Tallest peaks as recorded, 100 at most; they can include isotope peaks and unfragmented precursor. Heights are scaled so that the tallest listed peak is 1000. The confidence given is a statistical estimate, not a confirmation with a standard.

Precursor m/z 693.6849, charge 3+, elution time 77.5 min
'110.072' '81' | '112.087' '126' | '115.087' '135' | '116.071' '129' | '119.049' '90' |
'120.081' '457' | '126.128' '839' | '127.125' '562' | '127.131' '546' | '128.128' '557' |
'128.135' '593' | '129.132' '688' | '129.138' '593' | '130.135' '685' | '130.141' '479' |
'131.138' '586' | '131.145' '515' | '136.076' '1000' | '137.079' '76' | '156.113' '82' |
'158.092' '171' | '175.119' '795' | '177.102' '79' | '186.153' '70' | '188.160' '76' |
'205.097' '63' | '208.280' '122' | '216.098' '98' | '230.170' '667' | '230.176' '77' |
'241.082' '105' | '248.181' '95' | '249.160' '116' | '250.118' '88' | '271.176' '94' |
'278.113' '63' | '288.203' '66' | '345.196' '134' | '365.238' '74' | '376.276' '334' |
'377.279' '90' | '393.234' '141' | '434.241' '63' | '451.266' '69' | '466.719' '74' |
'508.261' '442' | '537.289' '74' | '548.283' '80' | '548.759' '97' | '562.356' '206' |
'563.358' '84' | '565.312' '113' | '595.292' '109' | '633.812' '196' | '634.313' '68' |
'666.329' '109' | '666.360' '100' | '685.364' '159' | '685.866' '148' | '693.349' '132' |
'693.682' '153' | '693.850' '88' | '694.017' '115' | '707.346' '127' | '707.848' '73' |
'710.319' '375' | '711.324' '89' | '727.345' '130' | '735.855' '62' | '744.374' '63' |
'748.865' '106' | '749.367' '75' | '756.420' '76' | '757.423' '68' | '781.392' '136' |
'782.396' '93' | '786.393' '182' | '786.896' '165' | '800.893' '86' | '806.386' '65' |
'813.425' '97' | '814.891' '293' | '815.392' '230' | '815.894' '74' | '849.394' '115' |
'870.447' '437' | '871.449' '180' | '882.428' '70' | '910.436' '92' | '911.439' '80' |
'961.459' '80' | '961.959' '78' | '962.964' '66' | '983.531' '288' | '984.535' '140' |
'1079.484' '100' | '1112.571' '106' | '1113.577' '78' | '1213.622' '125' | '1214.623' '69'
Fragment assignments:
136.076 → imm Y
126.128 → tag reporter
175.119 → y1
129.132 → tag reporter
130.135 → tag reporter
230.170 → intact tag
128.135 → tag reporter
129.138 → tag reporter
131.138 → tag reporter
127.125 → tag reporter
128.128 → tag reporter
127.131 → tag reporter
131.145 → tag reporter
130.141 → tag reporter
120.081 → imm F
508.261 → b2
870.447 → y7
710.319 → b4
814.891 → b12++
983.531 → y8
815.392 → b12++ 13C
633.812 → b9++
786.393 → y13++
871.449 → y7 13C
158.092 → y1-NH3
786.896 → y13++ 13C
685.364 → y11++
693.682 → precursor+++
685.866 → y11++ 13C
393.234 → b1
984.535 → y8 13C
707.346 → b10++
112.087 → imm R-NH3
1213.622 → y10
849.394 → b5-NH3
694.017 → precursor+++ 13C
565.312 → y4
595.292 → b3
748.865 → b11-H2O++
1112.571 → y9
666.360 → y5
1079.484 → b7-NH3
216.098 → int. TN
548.759 → b7++
813.425 → y6
271.176 → y2-NH3
711.324 → b4 13C
250.118 → int. NY-CO
548.283 → y4-NH3
177.102 → int. GF-CO
1113.577 → y9 13C
137.079 → imm Y 13C
749.367 → b11-H2O++ 13C
815.894 → b12++ 13C2
365.238 → a1
707.848 → b10++ 13C
1214.623 → y10 13C
451.266 → y3
634.313 → b9++ 13C
288.203 → y2
434.241 → y3-NH3
205.097 → int. GF
278.113 → int. NY
Top candidate: [+229.1629]-YDSDRTELGFTNYIR 0.99
Mass error: +2.7 ppm | Source protein: Protein disulfide-isomerase A5 (PDIA5, Q14554) | Measured neutral mass: 2078.033 Da

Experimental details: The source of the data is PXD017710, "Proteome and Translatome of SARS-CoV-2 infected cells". The sample under study is from Homo sapiens. The digesting enzyme was trypsin. Recorded with HCD fragmentation (instrument: Q Exactive HF).